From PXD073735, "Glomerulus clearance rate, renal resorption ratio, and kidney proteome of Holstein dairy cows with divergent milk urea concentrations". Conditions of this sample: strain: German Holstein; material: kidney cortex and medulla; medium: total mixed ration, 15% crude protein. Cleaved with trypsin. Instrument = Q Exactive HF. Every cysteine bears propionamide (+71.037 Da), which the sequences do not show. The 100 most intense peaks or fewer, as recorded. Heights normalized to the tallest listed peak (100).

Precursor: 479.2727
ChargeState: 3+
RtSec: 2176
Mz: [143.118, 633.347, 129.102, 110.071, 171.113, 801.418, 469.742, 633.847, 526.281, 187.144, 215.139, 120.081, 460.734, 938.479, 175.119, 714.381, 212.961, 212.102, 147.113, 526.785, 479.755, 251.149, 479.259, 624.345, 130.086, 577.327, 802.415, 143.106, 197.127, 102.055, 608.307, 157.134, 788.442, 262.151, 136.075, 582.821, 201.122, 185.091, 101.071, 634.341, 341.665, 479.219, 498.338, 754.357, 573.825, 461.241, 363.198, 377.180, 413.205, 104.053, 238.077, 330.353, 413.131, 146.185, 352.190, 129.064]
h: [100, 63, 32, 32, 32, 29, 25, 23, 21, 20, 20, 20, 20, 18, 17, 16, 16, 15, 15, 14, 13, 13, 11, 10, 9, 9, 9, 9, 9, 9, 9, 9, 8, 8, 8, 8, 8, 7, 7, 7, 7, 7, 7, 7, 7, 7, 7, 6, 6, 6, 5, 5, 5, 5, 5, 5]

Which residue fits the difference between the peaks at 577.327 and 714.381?
The peaks are 137.054 apart, matching histidine (H) with residue mass 137.059.

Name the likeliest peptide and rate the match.
AVTLLHSHTITSR 99%

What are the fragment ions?
143.118: a2, 633.347: y11++, 110.071: imm(H), 171.113: b2, 801.418: y7, 469.742: y8++, 633.847: y11++ isotope, 526.281: y9++, 187.144: internal-TL-CO, 215.139: internal-TL, 460.734: y8-H2O++, 938.479: y8, 175.119: y1, 714.381: y6, 526.785: y9++ isotope, 251.149: internal-LH, 624.345: y11-H2O++, 577.327: y5, 802.415: y7 isotope, 197.127: internal-TL-H2O, 262.151: y2, 582.821: y10++, 201.122: internal-VT, 573.825: y10-H2O++, 363.198: y3